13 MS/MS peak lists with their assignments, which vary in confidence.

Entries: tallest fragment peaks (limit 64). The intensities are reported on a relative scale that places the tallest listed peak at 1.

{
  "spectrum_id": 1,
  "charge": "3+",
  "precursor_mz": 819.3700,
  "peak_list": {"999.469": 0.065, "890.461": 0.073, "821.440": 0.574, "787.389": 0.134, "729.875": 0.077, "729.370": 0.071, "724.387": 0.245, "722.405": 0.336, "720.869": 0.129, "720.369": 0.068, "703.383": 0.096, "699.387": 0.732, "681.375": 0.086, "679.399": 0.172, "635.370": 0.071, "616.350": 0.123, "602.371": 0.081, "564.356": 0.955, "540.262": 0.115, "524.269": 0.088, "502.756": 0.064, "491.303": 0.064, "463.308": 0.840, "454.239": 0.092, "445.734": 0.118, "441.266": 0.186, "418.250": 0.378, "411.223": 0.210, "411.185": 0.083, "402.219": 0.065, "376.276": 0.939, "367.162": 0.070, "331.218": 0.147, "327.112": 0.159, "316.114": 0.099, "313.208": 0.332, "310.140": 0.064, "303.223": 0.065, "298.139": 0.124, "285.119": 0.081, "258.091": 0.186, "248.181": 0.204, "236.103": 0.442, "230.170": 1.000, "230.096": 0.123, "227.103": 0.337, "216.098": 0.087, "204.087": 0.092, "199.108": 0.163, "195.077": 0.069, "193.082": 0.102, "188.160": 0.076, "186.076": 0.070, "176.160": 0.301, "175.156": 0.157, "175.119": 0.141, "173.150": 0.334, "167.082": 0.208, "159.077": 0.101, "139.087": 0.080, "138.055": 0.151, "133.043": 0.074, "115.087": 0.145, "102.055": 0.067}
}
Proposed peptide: no confident match
Measured neutral mass: 2455.088 Da

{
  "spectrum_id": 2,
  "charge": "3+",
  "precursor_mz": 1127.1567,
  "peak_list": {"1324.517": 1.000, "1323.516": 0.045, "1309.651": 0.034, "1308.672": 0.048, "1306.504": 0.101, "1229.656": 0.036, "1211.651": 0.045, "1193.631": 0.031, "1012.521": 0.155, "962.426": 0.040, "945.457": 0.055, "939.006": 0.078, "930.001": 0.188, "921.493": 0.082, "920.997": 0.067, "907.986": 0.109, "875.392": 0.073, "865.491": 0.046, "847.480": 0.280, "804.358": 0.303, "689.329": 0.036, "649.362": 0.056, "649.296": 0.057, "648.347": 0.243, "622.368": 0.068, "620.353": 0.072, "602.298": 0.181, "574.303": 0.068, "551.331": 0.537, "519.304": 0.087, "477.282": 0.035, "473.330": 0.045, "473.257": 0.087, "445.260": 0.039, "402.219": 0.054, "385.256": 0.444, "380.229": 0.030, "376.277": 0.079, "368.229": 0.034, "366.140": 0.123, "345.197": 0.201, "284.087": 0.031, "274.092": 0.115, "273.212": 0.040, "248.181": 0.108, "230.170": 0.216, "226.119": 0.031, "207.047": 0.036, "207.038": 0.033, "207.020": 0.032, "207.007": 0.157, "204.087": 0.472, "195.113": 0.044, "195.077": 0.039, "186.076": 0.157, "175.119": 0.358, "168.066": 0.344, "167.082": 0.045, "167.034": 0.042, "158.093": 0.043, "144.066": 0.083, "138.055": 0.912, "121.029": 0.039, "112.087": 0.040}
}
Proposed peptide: no confident match
Measured neutral mass: 3378.448 Da

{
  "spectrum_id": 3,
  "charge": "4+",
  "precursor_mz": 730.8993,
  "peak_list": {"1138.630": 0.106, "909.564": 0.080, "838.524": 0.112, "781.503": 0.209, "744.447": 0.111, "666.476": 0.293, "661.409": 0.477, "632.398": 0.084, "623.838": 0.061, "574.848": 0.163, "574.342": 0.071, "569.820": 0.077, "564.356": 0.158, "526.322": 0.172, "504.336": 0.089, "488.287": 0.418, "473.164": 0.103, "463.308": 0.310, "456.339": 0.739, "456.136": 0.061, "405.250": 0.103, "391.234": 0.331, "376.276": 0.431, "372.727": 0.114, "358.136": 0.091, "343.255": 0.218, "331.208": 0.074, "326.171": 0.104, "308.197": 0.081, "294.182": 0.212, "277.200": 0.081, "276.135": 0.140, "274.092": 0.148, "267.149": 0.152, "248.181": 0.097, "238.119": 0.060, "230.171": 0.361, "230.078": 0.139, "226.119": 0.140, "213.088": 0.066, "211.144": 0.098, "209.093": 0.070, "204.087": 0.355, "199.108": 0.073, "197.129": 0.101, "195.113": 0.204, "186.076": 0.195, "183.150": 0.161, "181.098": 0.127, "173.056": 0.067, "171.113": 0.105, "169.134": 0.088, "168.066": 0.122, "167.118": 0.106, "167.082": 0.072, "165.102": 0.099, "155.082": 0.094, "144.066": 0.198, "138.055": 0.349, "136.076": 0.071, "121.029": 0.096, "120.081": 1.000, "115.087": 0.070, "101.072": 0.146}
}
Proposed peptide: unknown
Measured neutral mass: 2919.568 Da

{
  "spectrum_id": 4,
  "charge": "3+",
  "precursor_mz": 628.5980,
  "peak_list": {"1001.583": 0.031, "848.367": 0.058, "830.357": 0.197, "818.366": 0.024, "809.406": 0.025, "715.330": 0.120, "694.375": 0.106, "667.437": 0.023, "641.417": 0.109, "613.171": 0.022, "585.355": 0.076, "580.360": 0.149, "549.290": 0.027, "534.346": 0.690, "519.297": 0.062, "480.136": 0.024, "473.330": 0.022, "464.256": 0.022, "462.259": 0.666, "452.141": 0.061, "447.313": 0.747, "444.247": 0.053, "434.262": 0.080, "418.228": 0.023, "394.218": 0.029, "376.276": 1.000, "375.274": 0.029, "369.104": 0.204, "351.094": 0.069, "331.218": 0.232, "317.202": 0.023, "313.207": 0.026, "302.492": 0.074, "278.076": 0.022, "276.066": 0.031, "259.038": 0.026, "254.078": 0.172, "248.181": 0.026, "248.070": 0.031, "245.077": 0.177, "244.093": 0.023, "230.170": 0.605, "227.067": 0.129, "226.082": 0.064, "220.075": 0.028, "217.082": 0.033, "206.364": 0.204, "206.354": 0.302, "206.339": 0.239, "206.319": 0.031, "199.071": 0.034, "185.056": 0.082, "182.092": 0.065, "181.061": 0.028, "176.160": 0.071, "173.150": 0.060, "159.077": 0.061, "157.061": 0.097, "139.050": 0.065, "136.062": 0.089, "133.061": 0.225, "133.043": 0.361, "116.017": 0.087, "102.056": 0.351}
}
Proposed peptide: [TMT6plex]-TMSS[Phospho]DDEDC[Carbamidomethyl]SAK[TMT6plex]
Confidence: 0.95
Modified residues: a TMT 6/10/11-plex tag on the N-terminus, phosphorylation on S4, carbamidomethylation on C9 and a TMT 6/10/11-plex tag on K12 | Intensity explained: 62% | Backbone bonds with an ion: 8 of 11 | Measured neutral mass: 1882.772 Da
Marked peaks: immonium E (102.056), immonium C(cam) (133.043), internal-SA (159.077), internal-DE-CO (217.082), internal-C[Carbamidomethyl]S-CO (220.075), internal-DE-H2O (227.067), cleaved tag (230.170), internal-DE (245.077), internal-C[Carbamidomethyl]S (248.070), internal-DC[Carbamidomethyl] (276.066), b1+ (331.218), y1+ (376.276), a2+ (434.262), b2-H2O+ (444.247), y2+ (447.313), b2+ (462.259), y3+ (534.346), b3+ (549.290), y4+ (694.375), y5+ (809.406), b6-H3PO4+ (848.367)

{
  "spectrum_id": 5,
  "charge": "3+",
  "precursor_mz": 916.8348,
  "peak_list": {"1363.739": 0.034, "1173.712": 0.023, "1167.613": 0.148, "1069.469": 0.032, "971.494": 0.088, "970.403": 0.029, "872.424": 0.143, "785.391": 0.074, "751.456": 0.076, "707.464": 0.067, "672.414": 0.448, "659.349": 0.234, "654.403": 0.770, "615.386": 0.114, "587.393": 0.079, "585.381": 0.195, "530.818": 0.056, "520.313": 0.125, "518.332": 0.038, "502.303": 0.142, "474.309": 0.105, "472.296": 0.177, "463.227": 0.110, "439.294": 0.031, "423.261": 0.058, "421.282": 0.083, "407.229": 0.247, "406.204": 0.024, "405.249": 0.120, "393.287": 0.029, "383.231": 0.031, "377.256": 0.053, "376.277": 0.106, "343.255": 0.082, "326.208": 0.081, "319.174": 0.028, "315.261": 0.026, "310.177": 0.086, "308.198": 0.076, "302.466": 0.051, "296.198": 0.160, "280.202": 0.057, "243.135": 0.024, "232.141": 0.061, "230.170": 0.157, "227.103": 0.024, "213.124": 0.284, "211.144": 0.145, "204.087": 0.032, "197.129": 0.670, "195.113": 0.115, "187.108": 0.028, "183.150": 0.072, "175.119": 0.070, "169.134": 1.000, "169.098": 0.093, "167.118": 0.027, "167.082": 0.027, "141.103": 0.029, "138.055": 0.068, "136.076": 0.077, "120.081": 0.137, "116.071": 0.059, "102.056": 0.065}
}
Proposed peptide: not identified
Measured neutral mass: 2747.483 Da

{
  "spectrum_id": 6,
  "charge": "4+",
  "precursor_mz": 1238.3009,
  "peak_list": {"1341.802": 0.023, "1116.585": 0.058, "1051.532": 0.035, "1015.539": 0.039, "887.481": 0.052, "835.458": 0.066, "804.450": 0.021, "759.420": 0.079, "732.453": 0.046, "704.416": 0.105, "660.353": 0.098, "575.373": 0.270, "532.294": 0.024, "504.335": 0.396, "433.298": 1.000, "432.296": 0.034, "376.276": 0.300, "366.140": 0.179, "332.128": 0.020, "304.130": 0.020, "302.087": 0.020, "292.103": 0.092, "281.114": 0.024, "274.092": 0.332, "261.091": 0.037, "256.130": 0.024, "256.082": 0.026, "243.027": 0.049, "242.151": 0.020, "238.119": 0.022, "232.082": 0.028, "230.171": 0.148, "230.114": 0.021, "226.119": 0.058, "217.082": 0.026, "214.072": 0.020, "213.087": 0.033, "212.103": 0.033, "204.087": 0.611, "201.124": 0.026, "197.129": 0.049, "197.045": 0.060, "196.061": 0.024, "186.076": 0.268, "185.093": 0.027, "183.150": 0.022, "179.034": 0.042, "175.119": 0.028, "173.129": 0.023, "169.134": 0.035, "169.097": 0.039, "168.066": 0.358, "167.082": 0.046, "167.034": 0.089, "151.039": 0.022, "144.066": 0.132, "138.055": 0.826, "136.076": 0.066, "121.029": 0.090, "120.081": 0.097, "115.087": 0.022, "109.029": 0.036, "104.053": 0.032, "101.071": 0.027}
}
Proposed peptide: no peptide assigned
Measured neutral mass: 4949.174 Da

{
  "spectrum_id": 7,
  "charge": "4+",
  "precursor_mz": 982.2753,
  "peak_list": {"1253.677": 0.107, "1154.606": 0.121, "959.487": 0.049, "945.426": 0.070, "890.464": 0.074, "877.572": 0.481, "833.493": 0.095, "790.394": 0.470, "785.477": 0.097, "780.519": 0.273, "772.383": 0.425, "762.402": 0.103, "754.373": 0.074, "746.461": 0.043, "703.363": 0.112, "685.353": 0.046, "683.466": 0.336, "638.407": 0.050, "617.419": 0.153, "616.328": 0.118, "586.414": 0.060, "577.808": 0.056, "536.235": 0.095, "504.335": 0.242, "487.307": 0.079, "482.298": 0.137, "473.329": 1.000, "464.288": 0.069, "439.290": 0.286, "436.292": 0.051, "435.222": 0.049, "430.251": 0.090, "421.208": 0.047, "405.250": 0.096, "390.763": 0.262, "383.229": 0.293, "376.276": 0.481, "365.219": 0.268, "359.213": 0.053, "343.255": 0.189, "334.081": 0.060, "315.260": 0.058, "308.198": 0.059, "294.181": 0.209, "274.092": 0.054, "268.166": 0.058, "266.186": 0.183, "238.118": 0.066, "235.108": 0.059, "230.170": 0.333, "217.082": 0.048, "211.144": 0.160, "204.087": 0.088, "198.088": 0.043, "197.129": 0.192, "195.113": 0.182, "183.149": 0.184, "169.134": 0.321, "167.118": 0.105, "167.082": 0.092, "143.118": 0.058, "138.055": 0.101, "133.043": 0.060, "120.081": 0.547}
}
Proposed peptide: unknown
Measured neutral mass: 3925.072 Da

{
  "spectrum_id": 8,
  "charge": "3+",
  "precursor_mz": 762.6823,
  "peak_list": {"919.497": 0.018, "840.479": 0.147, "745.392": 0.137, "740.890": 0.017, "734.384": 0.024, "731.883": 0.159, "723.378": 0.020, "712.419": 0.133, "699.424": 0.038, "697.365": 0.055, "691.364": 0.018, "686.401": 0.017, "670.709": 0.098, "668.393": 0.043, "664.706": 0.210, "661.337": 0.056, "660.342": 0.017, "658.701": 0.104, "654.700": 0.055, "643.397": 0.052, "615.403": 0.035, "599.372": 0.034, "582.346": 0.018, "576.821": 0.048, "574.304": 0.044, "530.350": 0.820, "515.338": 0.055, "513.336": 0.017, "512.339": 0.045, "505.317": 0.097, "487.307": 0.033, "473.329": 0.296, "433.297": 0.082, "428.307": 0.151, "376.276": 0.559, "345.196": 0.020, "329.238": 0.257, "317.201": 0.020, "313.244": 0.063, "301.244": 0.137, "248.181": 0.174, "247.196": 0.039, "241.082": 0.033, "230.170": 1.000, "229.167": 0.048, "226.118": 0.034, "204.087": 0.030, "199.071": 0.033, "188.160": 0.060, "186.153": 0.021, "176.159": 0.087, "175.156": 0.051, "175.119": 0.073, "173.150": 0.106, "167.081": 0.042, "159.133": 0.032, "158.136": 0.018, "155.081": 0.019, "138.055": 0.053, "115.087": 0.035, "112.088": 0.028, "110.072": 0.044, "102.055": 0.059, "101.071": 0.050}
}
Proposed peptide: [TMT6plex]-VVSQS[Phospho]QPGSRS[Phospho]SS[Phospho]PGK[TMT6plex]
Confidence: 0.35
Runners-up: [TMT6plex]-VVSQS[Phospho]QPGS[Phospho]RSSS[Phospho]PGK[TMT6plex] (confidence 0.30); [TMT6plex]-VVSQS[Phospho]QPGSRSS[Phospho]S[Phospho]PGK[TMT6plex] (confidence 0.10); [TMT6plex]-VVSQSQPGS[Phospho]RS[Phospho]SS[Phospho]PGK[TMT6plex] (confidence 0.10)
The peaks do not settle the modification site.
Measured neutral mass: 2285.025 Da
Marked peaks for the first candidate: immonium Q (101.071), immonium R-NH3 (112.088), cleaved tag (230.170), a1+ (301.244), b1+ (329.238), y1+ (376.276), b2+ (428.307), y2+ (433.297), y3-H2O+ (512.339), y3-H2O+ iso1 (513.336), b3+ (515.338), y3+ (530.350), y4-H3PO4+ (599.372), a4+ (615.403), b4+ (643.397), y5-H3PO4+ (686.401), b5-H3PO4+ (712.419), b6-H3PO4+ (840.479)

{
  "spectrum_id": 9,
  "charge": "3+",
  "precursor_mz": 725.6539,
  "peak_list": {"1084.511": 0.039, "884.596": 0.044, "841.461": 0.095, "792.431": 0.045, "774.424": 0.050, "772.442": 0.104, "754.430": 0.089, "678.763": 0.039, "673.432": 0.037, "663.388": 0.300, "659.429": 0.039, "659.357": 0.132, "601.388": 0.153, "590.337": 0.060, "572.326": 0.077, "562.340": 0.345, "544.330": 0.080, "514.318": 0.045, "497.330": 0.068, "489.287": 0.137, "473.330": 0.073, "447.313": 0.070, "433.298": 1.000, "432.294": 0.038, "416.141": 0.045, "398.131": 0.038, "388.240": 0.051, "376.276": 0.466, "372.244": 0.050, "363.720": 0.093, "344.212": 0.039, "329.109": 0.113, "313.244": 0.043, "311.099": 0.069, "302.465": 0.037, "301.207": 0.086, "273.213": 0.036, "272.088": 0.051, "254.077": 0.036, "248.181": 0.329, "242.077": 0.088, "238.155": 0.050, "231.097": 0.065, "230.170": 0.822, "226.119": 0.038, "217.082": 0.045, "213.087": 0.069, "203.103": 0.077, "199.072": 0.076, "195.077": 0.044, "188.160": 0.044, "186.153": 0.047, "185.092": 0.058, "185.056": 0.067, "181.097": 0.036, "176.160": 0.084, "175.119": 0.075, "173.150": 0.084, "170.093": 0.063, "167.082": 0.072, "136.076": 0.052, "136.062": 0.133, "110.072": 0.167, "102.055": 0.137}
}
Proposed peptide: [TMT6plex]-ASTTS[Phospho]LS[Phospho]GSDSETEGK[TMT6plex]
Confidence: 0.30
Runners-up: [TMT6plex]-ASTTS[Phospho]LSGS[Phospho]DSETEGK[TMT6plex] (confidence 0.20); [TMT6plex]-ASTTS[Phospho]LSGSDS[Phospho]ETEGK[TMT6plex] (confidence 0.20); [TMT6plex]-ASTTSLS[Phospho]GS[Phospho]DSETEGK[TMT6plex] (confidence 0.10)
The peaks do not settle the modification site.
Measured neutral mass: 2173.940 Da
Marked peaks for the first candidate: immonium E (102.055), internal-TT-H2O (185.092), internal-SE-H2O (199.072), internal-TT (203.103), internal-ET-H2O (213.087), internal-SE (217.082), cleaved tag (230.170), internal-ET (231.097), a1+ (273.213), b1+ (301.207), y1+ (376.276), b2+ (388.240), y2+ (433.298), b3+ (489.287), y3-H2O+ (544.330), y3+ (562.340), b4-H2O+ (572.326), b4+ (590.337), b5-H3PO4+ (659.357), y4+ (663.388), b6-H3PO4+ (772.442), y5-H2O+ (774.424), y5+ (792.431)

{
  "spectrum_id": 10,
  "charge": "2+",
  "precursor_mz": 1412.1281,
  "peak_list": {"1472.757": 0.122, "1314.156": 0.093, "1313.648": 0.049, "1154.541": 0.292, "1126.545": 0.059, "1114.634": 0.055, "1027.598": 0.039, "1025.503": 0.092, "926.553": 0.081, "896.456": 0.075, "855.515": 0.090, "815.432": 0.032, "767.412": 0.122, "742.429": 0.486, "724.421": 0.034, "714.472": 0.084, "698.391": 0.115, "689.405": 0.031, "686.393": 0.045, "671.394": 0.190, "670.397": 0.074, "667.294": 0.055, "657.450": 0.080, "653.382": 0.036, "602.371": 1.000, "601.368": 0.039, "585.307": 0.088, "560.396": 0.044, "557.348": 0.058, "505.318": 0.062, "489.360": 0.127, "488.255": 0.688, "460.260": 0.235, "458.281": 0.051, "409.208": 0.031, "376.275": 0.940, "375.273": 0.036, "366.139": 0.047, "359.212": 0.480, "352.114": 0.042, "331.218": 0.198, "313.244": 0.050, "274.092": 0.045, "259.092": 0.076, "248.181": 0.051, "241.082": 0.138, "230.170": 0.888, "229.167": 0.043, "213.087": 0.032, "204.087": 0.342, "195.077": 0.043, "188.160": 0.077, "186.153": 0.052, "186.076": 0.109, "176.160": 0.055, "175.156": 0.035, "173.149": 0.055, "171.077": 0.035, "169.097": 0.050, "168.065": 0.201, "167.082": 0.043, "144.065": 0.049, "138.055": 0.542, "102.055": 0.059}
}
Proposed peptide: unassigned
Measured neutral mass: 2822.242 Da

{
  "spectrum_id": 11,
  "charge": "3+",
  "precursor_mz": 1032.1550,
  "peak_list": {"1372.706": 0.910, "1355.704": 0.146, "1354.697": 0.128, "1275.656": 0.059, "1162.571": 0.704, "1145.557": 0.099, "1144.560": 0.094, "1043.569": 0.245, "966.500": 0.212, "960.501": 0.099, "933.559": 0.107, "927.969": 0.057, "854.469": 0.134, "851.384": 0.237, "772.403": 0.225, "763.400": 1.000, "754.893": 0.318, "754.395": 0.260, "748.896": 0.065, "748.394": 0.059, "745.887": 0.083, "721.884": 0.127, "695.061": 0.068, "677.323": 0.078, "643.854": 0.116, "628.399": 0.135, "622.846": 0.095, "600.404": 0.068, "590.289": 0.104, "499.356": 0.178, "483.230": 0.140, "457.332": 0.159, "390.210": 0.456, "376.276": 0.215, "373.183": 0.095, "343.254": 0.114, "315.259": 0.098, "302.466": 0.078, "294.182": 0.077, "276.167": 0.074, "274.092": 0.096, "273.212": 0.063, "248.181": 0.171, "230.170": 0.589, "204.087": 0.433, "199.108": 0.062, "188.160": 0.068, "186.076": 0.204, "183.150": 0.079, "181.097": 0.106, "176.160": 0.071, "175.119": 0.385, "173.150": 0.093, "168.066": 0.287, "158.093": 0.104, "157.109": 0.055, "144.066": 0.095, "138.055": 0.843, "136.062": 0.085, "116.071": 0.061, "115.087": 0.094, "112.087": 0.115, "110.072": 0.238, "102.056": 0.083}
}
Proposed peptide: none found
Measured neutral mass: 3093.443 Da

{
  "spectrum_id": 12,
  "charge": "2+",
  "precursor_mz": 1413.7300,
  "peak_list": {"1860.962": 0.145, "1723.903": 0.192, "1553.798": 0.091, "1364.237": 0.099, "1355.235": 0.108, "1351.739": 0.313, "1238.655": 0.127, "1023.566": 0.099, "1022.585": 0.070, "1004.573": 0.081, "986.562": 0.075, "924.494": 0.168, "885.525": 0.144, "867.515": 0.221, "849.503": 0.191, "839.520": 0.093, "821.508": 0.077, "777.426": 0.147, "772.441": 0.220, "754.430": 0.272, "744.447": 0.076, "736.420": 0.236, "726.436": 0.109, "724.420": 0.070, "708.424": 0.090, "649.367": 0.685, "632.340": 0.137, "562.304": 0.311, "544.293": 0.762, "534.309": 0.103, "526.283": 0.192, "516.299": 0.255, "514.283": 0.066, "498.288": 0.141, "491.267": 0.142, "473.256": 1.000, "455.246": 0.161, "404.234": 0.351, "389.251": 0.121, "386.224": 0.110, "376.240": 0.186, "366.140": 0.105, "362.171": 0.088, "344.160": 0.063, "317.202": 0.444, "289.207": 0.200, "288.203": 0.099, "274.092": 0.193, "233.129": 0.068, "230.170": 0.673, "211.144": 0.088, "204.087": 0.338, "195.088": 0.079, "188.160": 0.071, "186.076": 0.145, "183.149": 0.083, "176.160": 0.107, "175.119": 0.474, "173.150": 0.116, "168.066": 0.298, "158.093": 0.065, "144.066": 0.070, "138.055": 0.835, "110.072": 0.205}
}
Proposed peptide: unidentified
Measured neutral mass: 2825.445 Da

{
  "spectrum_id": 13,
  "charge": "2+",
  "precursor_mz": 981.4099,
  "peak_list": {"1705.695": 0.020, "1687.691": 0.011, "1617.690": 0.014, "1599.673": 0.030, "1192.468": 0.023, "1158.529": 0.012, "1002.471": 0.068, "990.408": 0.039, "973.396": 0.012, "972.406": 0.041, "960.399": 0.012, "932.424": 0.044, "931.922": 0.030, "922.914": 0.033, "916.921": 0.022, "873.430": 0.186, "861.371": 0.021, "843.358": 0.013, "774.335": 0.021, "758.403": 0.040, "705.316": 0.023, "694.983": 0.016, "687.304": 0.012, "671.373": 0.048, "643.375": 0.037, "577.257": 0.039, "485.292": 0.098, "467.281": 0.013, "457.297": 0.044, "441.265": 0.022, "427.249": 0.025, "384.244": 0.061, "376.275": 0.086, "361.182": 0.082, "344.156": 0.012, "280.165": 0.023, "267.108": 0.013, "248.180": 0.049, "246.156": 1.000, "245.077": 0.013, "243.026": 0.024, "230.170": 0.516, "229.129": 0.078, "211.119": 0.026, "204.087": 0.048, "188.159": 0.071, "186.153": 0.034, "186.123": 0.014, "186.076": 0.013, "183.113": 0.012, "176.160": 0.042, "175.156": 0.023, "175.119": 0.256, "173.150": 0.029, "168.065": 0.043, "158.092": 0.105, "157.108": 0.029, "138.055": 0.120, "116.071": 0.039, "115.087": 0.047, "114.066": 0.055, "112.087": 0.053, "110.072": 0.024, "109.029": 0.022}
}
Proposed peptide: unassigned
Measured neutral mass: 1960.805 Da

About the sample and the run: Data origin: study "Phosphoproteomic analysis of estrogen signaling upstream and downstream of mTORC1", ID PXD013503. The sample derives from Homo sapiens. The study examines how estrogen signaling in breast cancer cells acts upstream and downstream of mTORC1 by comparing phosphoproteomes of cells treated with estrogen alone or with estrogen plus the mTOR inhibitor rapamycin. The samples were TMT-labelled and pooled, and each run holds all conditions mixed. Measurements were performed with Q Exactive as the instrument.